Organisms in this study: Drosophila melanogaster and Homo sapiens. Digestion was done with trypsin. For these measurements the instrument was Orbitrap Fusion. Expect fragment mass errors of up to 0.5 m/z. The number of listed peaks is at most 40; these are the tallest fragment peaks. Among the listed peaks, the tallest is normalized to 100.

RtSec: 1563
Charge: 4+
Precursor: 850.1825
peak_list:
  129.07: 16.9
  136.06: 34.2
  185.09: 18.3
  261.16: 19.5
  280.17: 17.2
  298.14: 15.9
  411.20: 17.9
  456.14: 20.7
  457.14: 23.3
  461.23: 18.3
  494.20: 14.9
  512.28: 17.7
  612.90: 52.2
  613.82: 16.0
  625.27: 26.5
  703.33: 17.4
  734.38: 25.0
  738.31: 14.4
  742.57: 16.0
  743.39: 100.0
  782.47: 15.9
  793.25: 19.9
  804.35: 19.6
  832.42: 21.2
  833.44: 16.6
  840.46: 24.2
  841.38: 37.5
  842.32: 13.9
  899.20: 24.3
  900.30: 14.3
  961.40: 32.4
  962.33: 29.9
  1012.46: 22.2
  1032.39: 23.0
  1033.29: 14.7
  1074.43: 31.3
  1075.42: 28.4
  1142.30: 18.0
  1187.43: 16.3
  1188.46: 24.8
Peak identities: 457.14 [y4], 804.35 [y7 +PLH], 612.90 [y11++], 840.46 [y16++], 1032.39 [b9], 129.07 [y1-H2O], 1012.46 [y9-H2O], 136.06 [imm(Y)], 1033.29 [b9 isotope]
Call: TRPDSVDC[Carbamidomethyl]TPPEYVTPGVSDPPILPLHPNVK
Posterior probability: 0.60
Other candidates: something unlisted (confidence 0.40)